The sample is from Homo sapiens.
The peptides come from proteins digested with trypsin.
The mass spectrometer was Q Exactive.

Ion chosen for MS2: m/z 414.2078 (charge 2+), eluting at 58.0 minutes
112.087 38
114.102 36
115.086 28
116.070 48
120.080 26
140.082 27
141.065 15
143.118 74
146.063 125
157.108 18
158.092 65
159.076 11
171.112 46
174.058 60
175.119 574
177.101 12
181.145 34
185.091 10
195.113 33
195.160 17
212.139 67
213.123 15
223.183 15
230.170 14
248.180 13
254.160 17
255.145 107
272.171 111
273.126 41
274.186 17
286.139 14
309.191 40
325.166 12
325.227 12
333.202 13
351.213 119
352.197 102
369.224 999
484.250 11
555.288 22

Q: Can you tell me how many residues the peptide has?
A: 7 residues in total.

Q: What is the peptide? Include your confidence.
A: (ac)-MVADPPR
Estimated probability: 0.99

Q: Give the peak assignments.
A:
- 112.087: immonium R-NH3
- 143.118: int. VA-CO
- 146.063: a1
- 157.108: y1-H2O
- 158.092: y1-NH3
- 171.112: int. VA
- 174.058: b1
- 175.119: y1
- 195.113: int. PP
- 254.160: y2-H2O
- 255.145: y2-NH3
- 272.171: y2
- 273.126: b2
- 286.139: int. VAD
- 351.213: y3-H2O
- 352.197: y3-NH3
- 369.224: y3
- 484.250: y4
- 555.288: y5

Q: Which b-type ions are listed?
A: b1 and b2.

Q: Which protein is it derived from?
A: Neutral amino acid transporter B(0) (SLC1A5, Q15758), residues 1 to 7.

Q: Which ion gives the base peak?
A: m/z 369.224 is assigned as y3, that is, the last 3 residues (PPR), charge 1+.

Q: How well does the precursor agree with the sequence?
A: Calculation gives m/z 414.2076, hence an error of +0.4 ppm.